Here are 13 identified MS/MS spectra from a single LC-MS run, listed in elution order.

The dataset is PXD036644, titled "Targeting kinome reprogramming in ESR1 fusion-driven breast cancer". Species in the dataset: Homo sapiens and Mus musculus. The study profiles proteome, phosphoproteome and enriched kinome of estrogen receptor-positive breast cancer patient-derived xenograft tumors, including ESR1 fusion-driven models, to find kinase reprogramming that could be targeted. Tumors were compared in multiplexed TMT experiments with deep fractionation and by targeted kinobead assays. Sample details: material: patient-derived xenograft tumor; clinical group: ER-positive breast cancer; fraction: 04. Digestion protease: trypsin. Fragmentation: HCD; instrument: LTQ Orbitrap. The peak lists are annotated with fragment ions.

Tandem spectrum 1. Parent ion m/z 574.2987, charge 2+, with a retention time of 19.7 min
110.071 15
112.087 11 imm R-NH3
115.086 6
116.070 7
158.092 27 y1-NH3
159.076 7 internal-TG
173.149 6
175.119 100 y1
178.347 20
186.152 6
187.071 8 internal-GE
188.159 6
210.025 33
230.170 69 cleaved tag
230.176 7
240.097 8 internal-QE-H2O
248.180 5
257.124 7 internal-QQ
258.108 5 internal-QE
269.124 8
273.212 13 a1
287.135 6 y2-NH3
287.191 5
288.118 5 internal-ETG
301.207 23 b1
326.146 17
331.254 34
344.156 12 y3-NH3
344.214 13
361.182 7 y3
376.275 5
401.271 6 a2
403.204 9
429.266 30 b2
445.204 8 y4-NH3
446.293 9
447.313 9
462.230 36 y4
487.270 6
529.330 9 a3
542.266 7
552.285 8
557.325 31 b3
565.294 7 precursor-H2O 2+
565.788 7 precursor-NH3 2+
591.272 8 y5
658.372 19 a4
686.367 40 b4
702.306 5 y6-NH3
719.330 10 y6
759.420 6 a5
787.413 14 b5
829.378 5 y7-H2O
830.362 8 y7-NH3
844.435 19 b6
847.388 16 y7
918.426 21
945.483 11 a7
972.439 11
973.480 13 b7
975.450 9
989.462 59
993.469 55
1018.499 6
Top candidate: (tmt)-AQQETGER
Match confidence: firm, 99%
Modified residues: a TMT 6/10/11-plex tag on the N-terminus
Elemental formula: C43[13C]4H79N14[15N]O18
Precursor neutral mass: 1146.583 Da

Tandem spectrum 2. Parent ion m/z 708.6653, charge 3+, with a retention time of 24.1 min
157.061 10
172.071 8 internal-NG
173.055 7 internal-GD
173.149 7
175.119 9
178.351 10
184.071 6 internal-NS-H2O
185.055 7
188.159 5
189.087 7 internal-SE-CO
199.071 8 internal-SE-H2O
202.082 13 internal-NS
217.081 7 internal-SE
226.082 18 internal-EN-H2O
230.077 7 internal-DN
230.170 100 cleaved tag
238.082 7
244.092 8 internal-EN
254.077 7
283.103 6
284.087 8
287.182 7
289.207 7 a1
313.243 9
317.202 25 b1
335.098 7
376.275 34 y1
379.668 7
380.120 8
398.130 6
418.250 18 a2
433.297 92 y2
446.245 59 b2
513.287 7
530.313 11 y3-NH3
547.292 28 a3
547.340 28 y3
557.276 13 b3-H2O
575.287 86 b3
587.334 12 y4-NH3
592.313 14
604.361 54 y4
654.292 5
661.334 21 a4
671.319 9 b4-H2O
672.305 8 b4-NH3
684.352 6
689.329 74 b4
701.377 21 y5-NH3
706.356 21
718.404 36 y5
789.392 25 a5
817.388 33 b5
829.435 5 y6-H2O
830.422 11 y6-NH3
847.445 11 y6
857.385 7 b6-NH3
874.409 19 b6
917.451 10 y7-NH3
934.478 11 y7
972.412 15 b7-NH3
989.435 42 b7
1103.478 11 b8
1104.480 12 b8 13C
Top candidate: (tmt)-SEENQGDNSSENGNGK(tmt)
Match confidence: firm, 99%
Modified residues: a TMT 6/10/11-plex tag on the N-terminus and a TMT 6/10/11-plex tag on K16
Elemental formula: C77[13C]8H136N24[15N]2O37
Precursor neutral mass: 2122.974 Da

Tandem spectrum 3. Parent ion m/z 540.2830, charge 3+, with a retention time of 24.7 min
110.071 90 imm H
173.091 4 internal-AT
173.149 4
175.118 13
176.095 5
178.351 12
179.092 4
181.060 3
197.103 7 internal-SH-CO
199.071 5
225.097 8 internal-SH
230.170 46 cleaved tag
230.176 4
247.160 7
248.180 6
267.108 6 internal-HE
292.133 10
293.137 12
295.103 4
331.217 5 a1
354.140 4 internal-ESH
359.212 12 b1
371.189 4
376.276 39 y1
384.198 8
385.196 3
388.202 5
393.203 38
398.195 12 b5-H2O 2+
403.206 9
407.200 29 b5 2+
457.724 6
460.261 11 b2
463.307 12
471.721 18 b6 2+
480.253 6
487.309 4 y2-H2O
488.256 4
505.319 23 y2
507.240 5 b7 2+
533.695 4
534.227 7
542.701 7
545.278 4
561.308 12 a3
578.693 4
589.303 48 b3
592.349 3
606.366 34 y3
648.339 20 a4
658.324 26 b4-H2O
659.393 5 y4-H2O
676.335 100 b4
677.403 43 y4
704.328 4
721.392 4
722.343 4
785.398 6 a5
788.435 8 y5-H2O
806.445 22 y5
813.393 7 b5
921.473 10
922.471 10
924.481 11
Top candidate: (tmt)-ETESHEATEK(tmt)
Match confidence: firm, 99%
Modified residues: a TMT 6/10/11-plex tag on the N-terminus and a TMT 6/10/11-plex tag on K10
Elemental formula: C62[13C]8H113N15[15N]2O26
Precursor neutral mass: 1617.827 Da

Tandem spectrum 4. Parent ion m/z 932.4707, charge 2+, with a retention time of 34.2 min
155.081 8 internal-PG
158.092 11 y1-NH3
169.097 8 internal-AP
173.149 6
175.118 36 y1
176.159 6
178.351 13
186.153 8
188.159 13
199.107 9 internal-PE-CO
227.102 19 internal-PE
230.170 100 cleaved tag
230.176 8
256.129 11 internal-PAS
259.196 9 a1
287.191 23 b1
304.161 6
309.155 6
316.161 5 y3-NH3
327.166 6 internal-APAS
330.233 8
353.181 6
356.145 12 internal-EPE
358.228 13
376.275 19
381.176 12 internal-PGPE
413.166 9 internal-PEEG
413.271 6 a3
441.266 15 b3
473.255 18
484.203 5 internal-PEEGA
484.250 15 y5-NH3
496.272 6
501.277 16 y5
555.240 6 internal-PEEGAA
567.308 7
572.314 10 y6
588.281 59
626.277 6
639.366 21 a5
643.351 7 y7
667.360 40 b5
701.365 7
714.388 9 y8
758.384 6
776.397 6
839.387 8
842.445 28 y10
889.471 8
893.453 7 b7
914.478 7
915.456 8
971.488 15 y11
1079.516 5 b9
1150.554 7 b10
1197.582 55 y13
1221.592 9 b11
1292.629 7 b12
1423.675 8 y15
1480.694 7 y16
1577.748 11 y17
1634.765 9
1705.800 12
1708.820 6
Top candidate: (tmt)-GPGPEPEEGAAAAPASAR
Match confidence: firm, 99%
Modified residues: a TMT 6/10/11-plex tag on the N-terminus
Elemental formula: C76[13C]4H127N22[15N]O28
Precursor neutral mass: 1862.927 Da

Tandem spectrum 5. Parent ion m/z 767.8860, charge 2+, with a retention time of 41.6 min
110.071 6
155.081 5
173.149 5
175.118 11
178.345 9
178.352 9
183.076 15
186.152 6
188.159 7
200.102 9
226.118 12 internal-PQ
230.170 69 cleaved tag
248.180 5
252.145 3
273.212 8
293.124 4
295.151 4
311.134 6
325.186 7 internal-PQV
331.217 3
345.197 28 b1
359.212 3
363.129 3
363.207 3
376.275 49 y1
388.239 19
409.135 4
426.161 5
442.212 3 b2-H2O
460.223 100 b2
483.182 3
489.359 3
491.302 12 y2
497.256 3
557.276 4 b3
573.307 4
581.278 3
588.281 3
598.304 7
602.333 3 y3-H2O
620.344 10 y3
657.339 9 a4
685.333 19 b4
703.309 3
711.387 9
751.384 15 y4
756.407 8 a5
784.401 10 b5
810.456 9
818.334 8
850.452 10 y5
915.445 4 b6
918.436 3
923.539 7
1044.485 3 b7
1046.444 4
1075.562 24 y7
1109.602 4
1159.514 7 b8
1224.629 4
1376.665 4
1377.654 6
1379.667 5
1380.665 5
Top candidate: (tmt)-DDPQVMEDK(tmt)
Match confidence: good, 90%
Modified residues: a TMT 6/10/11-plex tag on the N-terminus and a TMT 6/10/11-plex tag on K9
Elemental formula: C59[13C]8H109N13[15N]2O23S
Precursor neutral mass: 1533.757 Da

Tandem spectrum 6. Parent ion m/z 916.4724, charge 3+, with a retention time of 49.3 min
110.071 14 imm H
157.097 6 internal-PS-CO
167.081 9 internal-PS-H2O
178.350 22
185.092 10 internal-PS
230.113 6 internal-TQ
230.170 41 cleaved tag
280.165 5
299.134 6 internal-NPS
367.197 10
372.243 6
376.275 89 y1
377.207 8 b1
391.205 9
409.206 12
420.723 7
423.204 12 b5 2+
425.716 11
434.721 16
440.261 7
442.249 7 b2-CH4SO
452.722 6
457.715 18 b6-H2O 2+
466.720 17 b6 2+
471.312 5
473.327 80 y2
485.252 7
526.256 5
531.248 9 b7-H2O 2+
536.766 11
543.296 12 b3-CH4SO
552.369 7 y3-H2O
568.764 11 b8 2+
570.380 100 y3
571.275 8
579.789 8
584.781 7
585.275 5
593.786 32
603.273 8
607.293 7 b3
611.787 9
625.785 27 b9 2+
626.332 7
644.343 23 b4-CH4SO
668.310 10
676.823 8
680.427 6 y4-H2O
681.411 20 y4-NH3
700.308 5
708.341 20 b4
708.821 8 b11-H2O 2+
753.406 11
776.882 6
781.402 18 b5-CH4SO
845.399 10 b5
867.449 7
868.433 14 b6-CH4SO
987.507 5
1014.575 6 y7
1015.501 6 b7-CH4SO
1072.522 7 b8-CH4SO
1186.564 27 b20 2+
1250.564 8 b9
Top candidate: (tmt)-M(ox)ETTHSFGNPSISVSTQQPPK(tmt)
Match confidence: firm, 99%
Modified residues: a TMT 6/10/11-plex tag on the N-terminus, oxidation on M1 and a TMT 6/10/11-plex tag on K21
Elemental formula: C113[13C]8H193N29[15N]2O39S
Precursor neutral mass: 2746.395 Da

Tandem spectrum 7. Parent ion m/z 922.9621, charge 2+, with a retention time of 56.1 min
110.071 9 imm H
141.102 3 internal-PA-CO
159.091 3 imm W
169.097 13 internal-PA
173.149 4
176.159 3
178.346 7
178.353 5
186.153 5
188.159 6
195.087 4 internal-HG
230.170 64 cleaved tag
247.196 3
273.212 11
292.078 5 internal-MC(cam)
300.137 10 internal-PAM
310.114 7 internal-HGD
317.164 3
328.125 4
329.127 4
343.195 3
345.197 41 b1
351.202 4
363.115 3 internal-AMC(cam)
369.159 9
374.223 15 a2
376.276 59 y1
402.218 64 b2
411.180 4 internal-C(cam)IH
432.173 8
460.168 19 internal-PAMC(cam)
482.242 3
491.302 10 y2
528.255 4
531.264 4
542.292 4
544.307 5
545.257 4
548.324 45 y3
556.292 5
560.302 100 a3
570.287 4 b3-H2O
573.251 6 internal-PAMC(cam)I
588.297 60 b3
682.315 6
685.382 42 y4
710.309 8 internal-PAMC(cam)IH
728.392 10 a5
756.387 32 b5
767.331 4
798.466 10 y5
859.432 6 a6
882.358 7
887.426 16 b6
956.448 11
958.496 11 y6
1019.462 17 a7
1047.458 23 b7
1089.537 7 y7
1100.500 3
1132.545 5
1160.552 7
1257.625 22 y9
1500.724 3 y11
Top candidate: (tmt)-DGWPAMC(cam)IHGDK(tmt)
Match confidence: firm, 99%
Modified residues: a TMT 6/10/11-plex tag on the N-terminus, carbamidomethylation on C7 and a TMT 6/10/11-plex tag on K12
Elemental formula: C75[13C]8H127N19[15N]2O22S2
Precursor neutral mass: 1843.910 Da

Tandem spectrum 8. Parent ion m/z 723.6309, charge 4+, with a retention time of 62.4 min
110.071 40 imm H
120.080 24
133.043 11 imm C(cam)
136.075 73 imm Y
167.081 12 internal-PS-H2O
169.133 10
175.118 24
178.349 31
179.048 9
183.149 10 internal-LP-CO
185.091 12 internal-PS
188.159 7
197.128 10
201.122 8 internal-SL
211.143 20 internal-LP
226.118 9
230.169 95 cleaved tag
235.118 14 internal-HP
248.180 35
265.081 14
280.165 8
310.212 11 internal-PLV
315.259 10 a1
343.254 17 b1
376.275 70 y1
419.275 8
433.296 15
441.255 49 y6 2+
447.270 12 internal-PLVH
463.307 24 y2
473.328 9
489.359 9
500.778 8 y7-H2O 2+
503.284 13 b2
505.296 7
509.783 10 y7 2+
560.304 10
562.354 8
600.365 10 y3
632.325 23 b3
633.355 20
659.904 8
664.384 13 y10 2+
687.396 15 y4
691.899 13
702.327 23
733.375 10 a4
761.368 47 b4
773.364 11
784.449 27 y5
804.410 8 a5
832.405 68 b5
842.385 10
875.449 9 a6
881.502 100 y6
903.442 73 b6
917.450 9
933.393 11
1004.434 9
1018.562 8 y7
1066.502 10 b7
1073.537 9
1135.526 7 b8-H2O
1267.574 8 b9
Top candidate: (tmt)-IC(cam)EEAAYSNPSLPLVHPPSHSK(tmt)
Match confidence: firm, 99%
Modified residues: a TMT 6/10/11-plex tag on the N-terminus, carbamidomethylation on C2 and a TMT 6/10/11-plex tag on K22
Elemental formula: C123[13C]8H205N31[15N]2O38S
Precursor neutral mass: 2890.494 Da

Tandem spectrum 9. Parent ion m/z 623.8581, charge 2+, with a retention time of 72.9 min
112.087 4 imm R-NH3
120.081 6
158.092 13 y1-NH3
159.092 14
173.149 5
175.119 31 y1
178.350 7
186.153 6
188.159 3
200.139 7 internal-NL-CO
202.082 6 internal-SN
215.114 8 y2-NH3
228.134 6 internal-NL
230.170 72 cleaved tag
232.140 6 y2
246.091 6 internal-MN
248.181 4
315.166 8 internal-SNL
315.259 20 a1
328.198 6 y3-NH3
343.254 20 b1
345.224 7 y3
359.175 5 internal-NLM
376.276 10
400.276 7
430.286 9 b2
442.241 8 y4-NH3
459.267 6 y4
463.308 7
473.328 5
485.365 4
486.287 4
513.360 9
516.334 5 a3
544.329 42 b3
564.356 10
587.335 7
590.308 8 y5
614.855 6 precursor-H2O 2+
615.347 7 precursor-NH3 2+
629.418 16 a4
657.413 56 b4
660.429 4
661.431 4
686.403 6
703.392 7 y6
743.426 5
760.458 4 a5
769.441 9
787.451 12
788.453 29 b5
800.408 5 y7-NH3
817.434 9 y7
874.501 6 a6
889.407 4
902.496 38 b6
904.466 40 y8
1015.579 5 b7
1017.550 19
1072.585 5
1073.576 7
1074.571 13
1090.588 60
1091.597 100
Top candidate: (tmt)-LSNLMNLGR
Match confidence: firm, 99%
Modified residues: a TMT 6/10/11-plex tag on the N-terminus
Elemental formula: C50[13C]4H96N15[15N]O15S
Precursor neutral mass: 1245.702 Da

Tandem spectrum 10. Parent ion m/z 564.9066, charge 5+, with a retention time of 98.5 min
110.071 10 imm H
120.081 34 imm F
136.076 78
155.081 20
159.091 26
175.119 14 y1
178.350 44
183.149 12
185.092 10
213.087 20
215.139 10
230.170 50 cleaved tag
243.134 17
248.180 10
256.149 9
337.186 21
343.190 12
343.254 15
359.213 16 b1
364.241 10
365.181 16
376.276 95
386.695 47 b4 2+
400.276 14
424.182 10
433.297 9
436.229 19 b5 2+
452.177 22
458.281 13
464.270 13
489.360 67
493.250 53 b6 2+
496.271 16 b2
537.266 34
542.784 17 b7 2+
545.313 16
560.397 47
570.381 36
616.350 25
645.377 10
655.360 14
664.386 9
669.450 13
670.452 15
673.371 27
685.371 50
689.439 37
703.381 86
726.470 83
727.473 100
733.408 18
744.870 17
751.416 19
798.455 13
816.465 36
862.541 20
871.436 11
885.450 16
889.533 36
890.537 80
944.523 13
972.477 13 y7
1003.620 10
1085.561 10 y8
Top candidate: (tmt)-EHFEVNVVPLTIQLTHQFFHR
Match confidence: good, 90%
Modified residues: a TMT 6/10/11-plex tag on the N-terminus
Elemental formula: C129[13C]4H199N34[15N]O33
Precursor neutral mass: 2819.497 Da

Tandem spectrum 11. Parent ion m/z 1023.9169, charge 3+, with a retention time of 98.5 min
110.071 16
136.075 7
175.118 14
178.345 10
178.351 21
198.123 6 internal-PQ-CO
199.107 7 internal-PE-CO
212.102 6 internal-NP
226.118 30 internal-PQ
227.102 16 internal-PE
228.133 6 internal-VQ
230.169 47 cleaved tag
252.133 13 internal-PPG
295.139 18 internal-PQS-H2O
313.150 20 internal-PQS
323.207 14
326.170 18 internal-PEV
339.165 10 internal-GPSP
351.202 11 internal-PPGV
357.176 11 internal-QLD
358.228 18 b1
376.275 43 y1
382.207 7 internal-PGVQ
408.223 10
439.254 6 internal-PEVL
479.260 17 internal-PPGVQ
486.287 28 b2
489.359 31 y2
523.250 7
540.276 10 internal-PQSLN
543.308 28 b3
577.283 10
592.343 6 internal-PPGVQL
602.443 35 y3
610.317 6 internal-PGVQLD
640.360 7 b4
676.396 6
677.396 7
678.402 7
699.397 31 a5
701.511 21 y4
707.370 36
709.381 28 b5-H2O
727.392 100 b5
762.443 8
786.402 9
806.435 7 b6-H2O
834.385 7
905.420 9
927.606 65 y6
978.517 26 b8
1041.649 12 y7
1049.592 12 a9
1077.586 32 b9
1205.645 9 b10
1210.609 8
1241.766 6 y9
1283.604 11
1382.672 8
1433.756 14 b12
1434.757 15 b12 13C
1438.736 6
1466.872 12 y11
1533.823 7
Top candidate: (tmt)-QQGPSPPGVQLDVAPQSLNPEVLLK(tmt)
Match confidence: firm, 99%
Modified residues: a TMT 6/10/11-plex tag on the N-terminus and a TMT 6/10/11-plex tag on K25
Elemental formula: C132[13C]8H231N33[15N]2O41
Precursor neutral mass: 3068.729 Da

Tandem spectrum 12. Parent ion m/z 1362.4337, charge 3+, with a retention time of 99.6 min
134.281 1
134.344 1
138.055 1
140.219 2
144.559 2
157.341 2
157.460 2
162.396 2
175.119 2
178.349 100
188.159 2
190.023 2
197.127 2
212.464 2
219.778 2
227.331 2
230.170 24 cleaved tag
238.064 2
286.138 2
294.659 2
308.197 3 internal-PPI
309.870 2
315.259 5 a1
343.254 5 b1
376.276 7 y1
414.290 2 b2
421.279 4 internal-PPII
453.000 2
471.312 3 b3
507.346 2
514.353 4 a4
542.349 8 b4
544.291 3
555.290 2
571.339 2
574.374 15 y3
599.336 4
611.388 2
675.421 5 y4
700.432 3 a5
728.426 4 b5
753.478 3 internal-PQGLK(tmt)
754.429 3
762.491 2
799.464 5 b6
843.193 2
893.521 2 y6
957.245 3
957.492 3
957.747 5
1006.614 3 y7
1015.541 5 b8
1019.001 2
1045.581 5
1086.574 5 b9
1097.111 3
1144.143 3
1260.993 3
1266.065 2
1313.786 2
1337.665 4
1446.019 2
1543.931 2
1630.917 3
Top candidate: (tmt)-LAGAWASEAYSPQGLK(tmt)PVVSTEAPPIIFATPTK(tmt)
Match confidence: good, 90%
Modified residues: a TMT 6/10/11-plex tag on the N-terminus, a TMT 6/10/11-plex tag on K16 and a TMT 6/10/11-plex tag on K33
Elemental formula: C182[13C]12H305N40[15N]3O52
Precursor neutral mass: 4084.279 Da

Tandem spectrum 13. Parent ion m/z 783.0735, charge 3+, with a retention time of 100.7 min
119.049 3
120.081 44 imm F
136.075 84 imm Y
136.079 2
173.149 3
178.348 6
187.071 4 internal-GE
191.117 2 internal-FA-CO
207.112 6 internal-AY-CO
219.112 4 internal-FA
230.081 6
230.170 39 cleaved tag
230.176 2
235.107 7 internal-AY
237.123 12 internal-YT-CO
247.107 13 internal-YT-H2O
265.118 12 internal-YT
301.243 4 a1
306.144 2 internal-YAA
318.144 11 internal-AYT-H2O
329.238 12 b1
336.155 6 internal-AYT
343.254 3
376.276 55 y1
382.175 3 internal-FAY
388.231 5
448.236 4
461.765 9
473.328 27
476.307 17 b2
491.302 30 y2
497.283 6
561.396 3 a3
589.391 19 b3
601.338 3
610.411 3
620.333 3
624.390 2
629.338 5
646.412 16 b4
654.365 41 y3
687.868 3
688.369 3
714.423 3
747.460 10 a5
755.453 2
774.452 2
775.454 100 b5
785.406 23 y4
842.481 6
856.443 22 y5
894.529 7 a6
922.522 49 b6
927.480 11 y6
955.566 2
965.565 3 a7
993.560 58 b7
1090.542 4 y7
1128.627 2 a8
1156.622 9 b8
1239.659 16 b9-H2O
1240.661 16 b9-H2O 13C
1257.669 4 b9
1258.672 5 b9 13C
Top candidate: (tmt)-VFIGEFAYTYAAMYDK(tmt)
Match confidence: firm, 99%
Modified residues: a TMT 6/10/11-plex tag on the N-terminus and a TMT 6/10/11-plex tag on K16
Elemental formula: C107[13C]8H165N19[15N]2O29S
Precursor neutral mass: 2346.199 Da